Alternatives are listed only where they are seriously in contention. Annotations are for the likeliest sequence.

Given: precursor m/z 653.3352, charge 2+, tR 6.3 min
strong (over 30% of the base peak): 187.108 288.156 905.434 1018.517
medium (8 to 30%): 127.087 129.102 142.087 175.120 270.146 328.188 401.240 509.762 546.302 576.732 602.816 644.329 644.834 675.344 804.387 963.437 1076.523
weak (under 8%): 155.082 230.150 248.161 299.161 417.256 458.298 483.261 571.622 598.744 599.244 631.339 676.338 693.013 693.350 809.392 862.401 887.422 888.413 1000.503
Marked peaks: 175.120 y1; 270.146 b2-H2O; 288.156 b2; 401.240 b3; 417.256 y3; 509.762 y8^2; 546.302 y4; 602.816 y9^2; 631.339 b5; 644.329 prec-H2O^2; 644.834 prec-H2O^2 13C; 675.344 y5; 804.387 y6; 887.422 y7-H2O; 888.413 y7-NH3; 905.434 y7; 1018.517 y8
Hits:
  TK[Carboxymethyl]LTEEEKNR, likely

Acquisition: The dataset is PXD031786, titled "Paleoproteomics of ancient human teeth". Organism: Homo sapiens. Enzyme used for proteolysis: trypsin. What were the spectra measured on? Orbitrap Exploris 480.